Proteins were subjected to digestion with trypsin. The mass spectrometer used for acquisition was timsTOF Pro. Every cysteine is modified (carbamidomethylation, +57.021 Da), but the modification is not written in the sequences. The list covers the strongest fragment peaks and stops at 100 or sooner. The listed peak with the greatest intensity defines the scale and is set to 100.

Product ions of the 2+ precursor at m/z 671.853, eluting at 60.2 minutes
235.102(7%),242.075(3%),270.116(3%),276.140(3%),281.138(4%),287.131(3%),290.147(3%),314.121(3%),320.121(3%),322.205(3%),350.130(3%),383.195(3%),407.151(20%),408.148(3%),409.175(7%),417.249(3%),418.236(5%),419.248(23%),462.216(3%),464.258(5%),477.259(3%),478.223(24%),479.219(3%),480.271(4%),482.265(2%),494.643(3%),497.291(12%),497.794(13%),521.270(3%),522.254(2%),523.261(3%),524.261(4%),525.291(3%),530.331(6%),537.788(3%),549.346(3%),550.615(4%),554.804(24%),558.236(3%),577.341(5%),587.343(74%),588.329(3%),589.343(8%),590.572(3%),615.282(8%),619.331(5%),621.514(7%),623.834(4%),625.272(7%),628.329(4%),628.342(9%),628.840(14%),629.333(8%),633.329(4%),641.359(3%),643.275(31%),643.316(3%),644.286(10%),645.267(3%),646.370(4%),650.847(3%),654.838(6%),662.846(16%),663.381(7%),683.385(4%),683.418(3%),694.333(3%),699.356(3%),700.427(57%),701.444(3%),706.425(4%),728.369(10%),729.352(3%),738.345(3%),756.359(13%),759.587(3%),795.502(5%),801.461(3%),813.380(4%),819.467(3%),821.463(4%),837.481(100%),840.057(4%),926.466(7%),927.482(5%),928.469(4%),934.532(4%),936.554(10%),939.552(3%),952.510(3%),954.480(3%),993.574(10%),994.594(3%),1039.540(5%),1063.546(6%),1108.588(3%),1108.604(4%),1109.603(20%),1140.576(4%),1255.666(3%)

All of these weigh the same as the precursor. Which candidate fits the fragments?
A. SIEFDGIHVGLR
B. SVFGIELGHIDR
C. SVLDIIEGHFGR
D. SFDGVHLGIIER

Pick D, SFDGVHLGIIER.

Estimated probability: 99%
Interpreted peaks:
* 235.102 = b2+
* 287.131 = y2-NH3+
* 320.121 = int FDG
* 350.130 = b3+
* 407.151 = b4+
* 417.249 = y3+
* 419.248 = y7++
* 497.291 = y9++
* 497.794 = y9++ isotope
* 530.331 = y4+
* 554.804 = y10++
* 587.343 = y5+
* 615.282 = a6+
* 619.331 = y11-H2O++
* 625.272 = b6-H2O+
* 628.342 = y11++
* 628.840 = y11++ isotope
* 643.275 = b6+
* 662.846 = precursor-H2O++
* 700.427 = y6+
* 728.369 = a7+
* 738.345 = b7-H2O+
* 756.359 = b7+
* 813.380 = b8+
* 819.467 = y7-H2O+
* 837.481 = y7+
* 926.466 = b9+
* 936.554 = y8+
* 993.574 = y9+
* 1039.540 = b10+
* 1108.604 = y10+
* 1255.666 = y11+